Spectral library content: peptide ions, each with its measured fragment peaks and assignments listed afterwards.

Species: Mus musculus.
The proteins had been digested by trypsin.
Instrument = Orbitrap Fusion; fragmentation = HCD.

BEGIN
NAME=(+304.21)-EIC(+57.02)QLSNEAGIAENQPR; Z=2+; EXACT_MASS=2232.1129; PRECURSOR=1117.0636
# peak_mz  I  label
104.456  8
107.512  10
110.720  11
122.073  9
138.056  15
140.472  10
144.296  12
149.512  16
149.520  18
149.530  22
149.539  25
149.548  50
149.558  91
149.569  100
149.579  56
149.589  37
149.598  22
149.606  17
149.616  15
149.625  13
149.633  12
160.256  13
167.341  12
173.501  38
230.171  23
234.098  17
255.146  28  y2-17
272.172  14  y2
406.265  22  a1
430.016  14
434.260  96  b1
514.276  31  y4
547.346  35  b2
639.825  14
707.378  24  b3
714.357  27  y6
775.170  18
835.435  42  b4
884.461  41  y8
948.518  43  b5
955.501  73  y9
956.953  18
1084.540  22  y10
1108.068  24  precursor-18(2+)
1198.593  18  y11
1278.642  23  b8
1285.618  66  y12
1398.708  47  y13
1582.118  19
1607.914  18
1686.807  44  y15
END
Assignment confidence: 0.99

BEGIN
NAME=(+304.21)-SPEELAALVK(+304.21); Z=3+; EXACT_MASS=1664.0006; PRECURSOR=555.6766
# peak_mz  I  label
102.055  4  immonium E
104.053  3
120.081  3
136.076  3
157.134  5  int LA-28
173.498  14
185.129  3  int LA
185.165  2
187.144  3
197.129  5
215.139  4
227.103  2  int PE
230.170  4
231.156  2
232.177  2
245.153  2
256.166  2  int LAA
287.143  5
305.215  4  tag ion
309.675  6
356.145  3  int PEE
365.191  3
370.180  13
374.197  20
374.238  3
388.190  5
388.290  2
392.248  15  b1
420.243  2
421.734  3
430.739  27
450.318  3
451.321  53  y1
461.308  1  a2
466.257  16
477.056  1
483.264  4
501.775  2
519.311  1
538.354  13
549.388  3
550.390  43  y2
572.376  2
590.352  2  a3
609.391  11
617.342  1
618.343  16  b3
662.370  7
663.474  14  y3
719.391  3  a4
722.477  3
729.377  2  b4-18
734.512  9  y4
746.385  7
747.386  100  b4
747.445  2
775.453  6
805.548  4  y5
832.478  2  a5
842.456  2  b5-18
860.470  11  b5
874.523  2
931.509  7  b6
1002.545  10  b7
END
Assignment confidence: 0.99

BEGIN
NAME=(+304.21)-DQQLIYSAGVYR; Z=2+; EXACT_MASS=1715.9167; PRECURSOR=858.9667
# peak_mz  I  label
120.081  11
136.076  19  immonium Y
149.502  17
149.510  11
149.519  12
149.530  11
149.539  23
149.548  45
149.558  72
149.568  92
149.578  43
149.588  21
149.596  16
149.615  10
173.317  10
173.498  25
175.119  45  y1
230.170  41
233.180  18
240.770  11
242.731  13
268.758  11
305.215  32  tag ion
308.407  11
321.157  14  y2-17
323.227  13
367.216  13
385.232  14
388.288  15
420.243  35  b1
430.170  11
442.275  24
451.321  96
477.306  12
548.377  14
555.358  15
564.406  42
570.390  14
588.108  13
652.342  12  y6
676.360  19  b3
789.444  32  b4
815.406  30  y7
826.978  15
849.962  16  precursor-18(2+)
898.499  30
902.531  24  b5
928.491  16  y8
1041.576  18  y9
1188.585  53
1209.951  13
1280.677  29  b9
1297.690  96  y11
1412.711  20
1538.753  21
1554.793  39
1555.794  83
1556.791  100
1558.806  48
1559.805  56
1561.811  73
1580.594  16
1589.773  13
1604.742  15
END
Assignment confidence: 0.99

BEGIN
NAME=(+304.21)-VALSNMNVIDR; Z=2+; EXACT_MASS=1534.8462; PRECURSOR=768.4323
# peak_mz  I  label
136.076  13
158.093  7  y1-17
169.098  5
173.497  26
173.506  6
175.119  58  y1
213.088  6
230.171  9
233.181  6
257.162  4
274.188  100
300.120  6
305.216  16  tag ion
376.290  9  a1
390.306  19
404.285  16  b1
418.300  29
451.322  17
475.321  10  b2
517.369  8
556.274  8
573.301  9
580.366  8
581.364  17
588.406  7  b3
618.417  11
680.433  11
686.386  5
709.404  4
717.486  7
737.455  5
759.930  7  precursor-17(2+)
760.422  4
789.479  6  b5
796.438  8
846.528  13
851.497  21
857.448  10
936.588  4
948.463  5  y8
956.515  9
964.581  16
1008.520  6
1034.561  6  b7
1062.547  5
1119.580  28
1132.581  14  y10
1133.585  16  y10 M+1
1232.659  8
1263.691  13
1304.697  6
1307.702  12
1357.710  8
1358.706  10
1361.721  8
1364.719  8
1373.722  8
1374.727  47
1375.727  82
1378.736  30
1379.737  37
1380.742  39
1381.745  60
1406.726  5
END
Assignment confidence: 0.99

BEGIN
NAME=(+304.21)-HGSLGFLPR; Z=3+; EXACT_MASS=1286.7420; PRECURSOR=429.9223
# peak_mz  I  label
110.072  100  immonium H
110.076  2
112.087  3  immonium R-17
115.087  2
116.071  2
120.081  7  immonium F
122.072  4
138.067  2
140.082  4
150.066  2
158.093  4  y1-17
162.089  2
167.093  9
173.494  9
173.504  10
175.119  10  y1
195.088  18
205.098  2  int GF
212.140  5
230.151  2
230.171  2
240.135  1
246.099  5
255.146  18  y2-17
264.110  4
272.173  10  y2
279.671  3
293.669  3  b3(2+)
305.216  3  tag ion
318.183  2  int LGF
323.227  14
336.213  3
342.182  2
364.254  5
368.230  2  y3-17
378.721  2  b5(2+)
385.257  3  y3
387.203  2
416.232  2
418.300  1
438.258  4
444.225  3
452.258  2  b6(2+)
465.753  2
532.326  3  y4
534.360  2
557.309  2
575.851  5
589.348  10  y5
619.375  3
702.431  5  y6
738.447  1
766.442  2
771.452  2  y7-18
781.440  2
828.475  23  y8-18
846.490  2  y8
932.535  1
933.537  2
988.559  3
989.559  4
990.557  6
993.564  4
995.575  6
END
Assignment confidence: 0.99